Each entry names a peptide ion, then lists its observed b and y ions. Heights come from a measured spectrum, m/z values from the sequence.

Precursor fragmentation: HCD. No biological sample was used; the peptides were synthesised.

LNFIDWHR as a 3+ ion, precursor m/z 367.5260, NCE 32
156.593	2	y2^2+
175.119	68	y1
228.134	13	b2
249.632	8	y3^2+
307.146	9	y4^2+
312.178	35	y2
363.688	6	y5^2+
375.203	5	b3
498.257	82	y3
613.284	100	y4
726.368	39	y5

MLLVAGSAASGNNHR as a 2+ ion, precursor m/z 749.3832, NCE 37
175.119	23	y1
245.132	95	b2
312.178	6	y2
358.216	53	b3
457.284	4	b4
521.245	7	y11^2+
597.285	9	y5
684.317	25	y6
755.354	24	y7
826.391	19	y8
913.423	22	y9
970.445	66	y10
1041.482	100	y11
1140.550	36	y12
1253.635	9	y13

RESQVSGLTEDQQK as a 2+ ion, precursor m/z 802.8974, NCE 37
147.113	19	y1
275.171	9	y2
286.151	7	b2
373.183	5	b3
403.230	5	y3
479.751	6	b9^2+
501.242	14	b4
518.257	9	y4
600.310	17	b5
647.299	5	y5
687.342	14	b6
744.363	30	b7
748.347	7	y6
857.448	32	b8
918.453	3	y8
958.495	20	b9
1087.538	22	b10
1202.565	100	b11
1330.623	19	b12
1458.682	7	b13

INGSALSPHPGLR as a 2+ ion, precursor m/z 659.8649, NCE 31
175.119	8	y1
228.134	6	b2
285.156	4	b3
288.203	7	y2
338.698	4	y6^2+
442.277	32	y4
443.225	5	b5
474.275	2	y9^2+
546.301	6	y11^2+
579.336	4	y5
603.323	9	y12^2+
676.389	100	y6
763.421	26	y7
876.505	16	y8
947.542	10	y9
974.505	2	b10
1034.574	5	y10
1091.596	20	y11
1205.639	5	y12

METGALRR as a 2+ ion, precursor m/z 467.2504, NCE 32
175.119	67	y1
261.090	41	b2
337.209	100	y6^2+
401.730	27	y7^2+
515.341	6	y4
572.363	12	y5
673.410	27	y6
759.382	17	b7
802.453	7	y7

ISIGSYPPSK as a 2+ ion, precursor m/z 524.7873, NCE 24
147.113	2	y1
201.123	45	b2
296.160	1	y5^2+
314.207	2	b3
331.198	5	y3
368.187	1	y7^2+
371.229	4	b4
424.729	38	y8^2+
428.250	32	y4
458.261	1	b5
468.245	5	y9^2+
591.314	11	y5
621.324	2	b6
678.346	18	y6
718.377	1	b7
735.367	100	y7
848.451	64	y8
902.462	1	b9
935.483	49	y9

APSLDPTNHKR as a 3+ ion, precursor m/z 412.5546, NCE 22
169.097	16	b2
175.119	5	y1
220.640	2	y3^2+
256.129	2	b3
303.214	1	y2
328.185	1	y5^2+
369.213	1	b4
376.712	77	y6^2+
434.225	19	y7^2+
440.273	2	y3
484.240	10	b5
490.767	14	y8^2+
534.283	100	y9^2+
554.316	3	y4
582.810	31	y10^2+
655.363	1	y5
752.416	8	y6
867.443	3	y7

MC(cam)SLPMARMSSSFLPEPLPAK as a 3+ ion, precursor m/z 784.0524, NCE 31
147.113	16	y1
218.150	6	y2
292.078	41	b2
315.203	100	y3
376.221	7	y7^2+
379.110	26	b3
492.194	3	b4
525.340	48	y5
654.382	3	y6
751.435	58	y7
881.455	4	y16^2+
929.981	75	y17^2+
986.523	11	y18^2+
1018.477	2	b18^2+
1030.039	32	y19^2+
1110.055	10	y20^2+
1339.562	3	b12
1599.715	3	b14

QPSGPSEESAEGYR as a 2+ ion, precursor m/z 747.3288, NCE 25
175.119	9	y1
395.204	65	y3
524.246	31	y4
562.746	82	y10^2+
591.257	37	y11^2+
595.283	34	y5
634.773	34	y12^2+
682.315	71	y6
683.299	29	b7
811.358	100	y7
940.401	51	y8
1027.433	27	y9
1124.485	35	y10
1268.539	34	y12

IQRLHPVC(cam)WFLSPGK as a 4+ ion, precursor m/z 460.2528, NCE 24
147.113	6	y1
151.097	2	y3^2+
194.613	4	y4^2+
204.134	9	y2
251.155	3	y5^2+
282.177	1	b7^3+
301.187	53	y3
324.701	1	b5^2+
388.219	100	y4
397.547	10	b9^3+
422.761	8	b7^2+
446.569	1	b10^3+
501.303	47	y5
502.777	40	b8^2+
513.275	4	b12^3+
575.640	12	y14^3+
595.805	51	y10^2+
595.816	51	b9^2+
648.394	24	b5
669.350	34	b10^2+
725.892	9	b11^2+
844.515	5	b7

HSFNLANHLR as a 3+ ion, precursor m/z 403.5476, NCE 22
175.119	14	y1
213.135	12	y3^2+
225.098	14	b2
243.608	6	b4^2+
270.156	15	y4^2+
288.203	18	y2
300.150	12	b5^2+
305.675	10	y5^2+
335.669	7	b6^2+
362.217	7	y6^2+
372.167	5	b3
392.690	1	b7^2+
419.238	7	y7^2+
425.262	30	y3
461.220	7	b8^2+
486.210	71	b4
492.772	16	y8^2+
517.762	3	b9^2+
536.288	39	y9^2+
539.305	100	y4
599.294	52	b5
610.342	40	y5
670.331	13	b6
723.426	5	y6
784.374	7	b7
837.469	4	y7

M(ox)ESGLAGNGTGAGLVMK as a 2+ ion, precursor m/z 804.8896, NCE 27
147.113	9	y1
277.085	39	b2
278.153	25	y2
364.117	15	b3
377.222	12	y3
421.139	15	b4
534.223	20	b5
547.327	13	y5
605.260	16	b6
666.851	5	y15^2+
675.386	10	y7
776.433	9	y8
833.455	33	y9
947.498	20	y10
1004.519	100	y11
1075.556	83	y12
1188.641	15	y13
1245.662	38	y14
1332.694	34	y15